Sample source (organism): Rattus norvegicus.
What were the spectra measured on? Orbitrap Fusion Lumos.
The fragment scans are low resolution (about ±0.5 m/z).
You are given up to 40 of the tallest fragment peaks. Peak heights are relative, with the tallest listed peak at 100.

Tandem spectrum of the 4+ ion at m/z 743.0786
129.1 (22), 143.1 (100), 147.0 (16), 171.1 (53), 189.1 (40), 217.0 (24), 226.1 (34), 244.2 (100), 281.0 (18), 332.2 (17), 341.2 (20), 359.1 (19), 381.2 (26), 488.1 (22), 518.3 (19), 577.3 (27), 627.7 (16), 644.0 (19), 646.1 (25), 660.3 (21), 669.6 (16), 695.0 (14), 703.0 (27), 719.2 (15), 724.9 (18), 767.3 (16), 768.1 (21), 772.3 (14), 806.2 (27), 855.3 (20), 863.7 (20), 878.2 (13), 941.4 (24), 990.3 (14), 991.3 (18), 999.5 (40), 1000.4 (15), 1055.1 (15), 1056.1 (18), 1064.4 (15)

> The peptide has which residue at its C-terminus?
Lysine, written K.

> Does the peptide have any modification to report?
Yes. Modification entry: phosphorylation on S22.

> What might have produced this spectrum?
AVSEDNEETNGDGVHEITGRDS(ph)PVHPK 0.85; or AVSEDNEETNGDGVHEIT(ph)GRDSPVHPK 0.10
The doubt is over which residue is modified.

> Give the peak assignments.
y1-H2O (129.1), a2 (143.1), y1 (147.0), b2 (171.1), y2-H2O (226.1), y2 (244.2), y3 (381.2), y13^3+ (518.3), y5 (577.3), y17^3+ (627.7), y11^2+ (644.0), y15-H3PO4^2+ (806.2), y15^2+ (855.3), y16-H3PO4^2+ or b24^3+ (863.7), y19-H3PO4^2+ (999.5), b20^2+ (1056.1)

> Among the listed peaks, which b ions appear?
b2 and b20.